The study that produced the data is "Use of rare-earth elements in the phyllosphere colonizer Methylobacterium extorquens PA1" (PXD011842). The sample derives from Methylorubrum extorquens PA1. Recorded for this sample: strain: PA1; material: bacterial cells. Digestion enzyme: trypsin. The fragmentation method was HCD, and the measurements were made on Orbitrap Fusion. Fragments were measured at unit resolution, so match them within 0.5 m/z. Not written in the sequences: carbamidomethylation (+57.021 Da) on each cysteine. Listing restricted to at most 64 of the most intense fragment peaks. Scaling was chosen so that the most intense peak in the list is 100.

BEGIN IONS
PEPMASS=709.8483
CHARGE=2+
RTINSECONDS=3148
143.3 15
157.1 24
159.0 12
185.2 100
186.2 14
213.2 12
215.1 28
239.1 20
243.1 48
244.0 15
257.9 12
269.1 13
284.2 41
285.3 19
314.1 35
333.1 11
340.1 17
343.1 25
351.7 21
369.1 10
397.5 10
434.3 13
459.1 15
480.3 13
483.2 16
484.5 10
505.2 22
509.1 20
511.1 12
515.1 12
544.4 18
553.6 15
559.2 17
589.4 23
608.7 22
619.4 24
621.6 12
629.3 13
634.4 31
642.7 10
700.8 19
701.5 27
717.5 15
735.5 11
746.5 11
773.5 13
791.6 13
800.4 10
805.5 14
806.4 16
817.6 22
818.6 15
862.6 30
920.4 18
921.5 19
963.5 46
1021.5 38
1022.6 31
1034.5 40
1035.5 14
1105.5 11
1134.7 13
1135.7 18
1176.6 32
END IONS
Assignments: y1-H2O+ 157.1 | a2+ 215.1 | b2+ 243.1 | b3+ 314.1 | y3+ 434.3 | y4+ 505.2 | y10++ 553.6 | y5+ 634.4 | p-H2O++ 700.8 | y7+ 862.6 | y8+ 963.5 | y9+ 1034.5 | y9+ isotope 1035.5 | y10+ 1105.5 | y11+ 1176.6
Match: LEAAATDLEAQMR (99%)
Modified residues: none | Formula: C58H99N17O22S | Error: -3.6 ppm | Bonds covered: 8 of 12 | Species: Methylorubrum extorquens | Precursor neutral mass: 1417.682 Da | Order not shown by the fragments: L1-E2, D7-L8, Q11-R13